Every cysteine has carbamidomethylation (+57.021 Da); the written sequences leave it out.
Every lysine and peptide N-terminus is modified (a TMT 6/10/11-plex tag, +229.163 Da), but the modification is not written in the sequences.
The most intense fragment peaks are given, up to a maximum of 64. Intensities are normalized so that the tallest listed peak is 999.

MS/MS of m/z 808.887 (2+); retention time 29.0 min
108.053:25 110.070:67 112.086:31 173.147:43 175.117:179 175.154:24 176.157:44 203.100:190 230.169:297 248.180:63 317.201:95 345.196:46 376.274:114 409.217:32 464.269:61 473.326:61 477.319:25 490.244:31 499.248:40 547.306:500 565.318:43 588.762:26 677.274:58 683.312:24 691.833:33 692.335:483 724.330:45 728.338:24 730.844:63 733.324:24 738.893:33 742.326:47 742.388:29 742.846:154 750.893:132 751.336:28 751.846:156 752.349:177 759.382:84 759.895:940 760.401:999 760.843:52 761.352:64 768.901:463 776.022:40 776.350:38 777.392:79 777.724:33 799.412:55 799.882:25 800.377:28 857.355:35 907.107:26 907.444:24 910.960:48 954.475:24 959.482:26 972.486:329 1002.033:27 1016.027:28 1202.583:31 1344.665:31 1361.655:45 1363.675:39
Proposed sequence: SFT(ph)PDHTIYAR (confident, 99%)
Share of listed intensity explained: 55% | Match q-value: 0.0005 | Protein's organism: Danio rerio | Residues the ladder does not order: H6-I8, Y9-A10
Peak identities: y1 +R at 175.117, y3 +YA at 409.217, y6 +HTI at 760.401, y8 +PD at 972.486, b1 +S at 317.201, b2 +F at 464.269, b4 +T(ph)P at 742.326, b5 +D at 857.355, y6-H2O at 742.388, y8-H2O at 954.475, y10-H3PO4 at 1202.583, b3-H3PO4 at 547.306, b4-H2O at 724.330, b5-H3PO4 at 759.382, b7-H3PO4++ at 499.248, b10-H3PO4 at 1344.665, prec-H3PO4++ at 759.895, prec-H2O++ at 799.882, prec-NH3++ at 800.377, Imm-H at 110.070, Imm-R-NH3 at 112.086, cleaved tag at 230.169

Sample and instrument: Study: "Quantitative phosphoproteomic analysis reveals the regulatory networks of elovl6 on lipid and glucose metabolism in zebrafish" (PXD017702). This one is from Danio rerio. Proteolysis: trypsin. Instrument: Q Exactive Plus (fragmentation by HCD).